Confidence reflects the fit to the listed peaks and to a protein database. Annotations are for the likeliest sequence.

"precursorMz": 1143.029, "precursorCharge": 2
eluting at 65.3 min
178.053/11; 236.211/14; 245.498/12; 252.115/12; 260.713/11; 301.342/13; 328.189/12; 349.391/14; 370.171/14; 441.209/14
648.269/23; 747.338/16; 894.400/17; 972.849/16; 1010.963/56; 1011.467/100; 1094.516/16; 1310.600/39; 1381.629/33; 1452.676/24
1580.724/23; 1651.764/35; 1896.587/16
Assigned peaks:
- y5, 648.27
- y6 +V, 747.34
- y7 +F, 894.40
- y9 +SL, 1094.52
- y11 +SE, 1310.60
- y12 +A, 1381.63
- y13 +A, 1452.68
- y15 +GA, 1580.72
- y16 +A, 1651.76
- y20++, 1010.96
- int. PSGQ, 370.17
- int. PSGQA, 441.21
- y20++ 13C, 1011.47
Putative IDs:
#1 YTPSGQAGAAASESLFVSNH[Carbamidomethyl]AY 0.35

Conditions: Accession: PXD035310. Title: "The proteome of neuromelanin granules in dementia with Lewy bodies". The sample comes from Homo sapiens. Proteolysis was carried out with trypsin. Fragmentation by HCD; spectra measured on Orbitrap Fusion Lumos.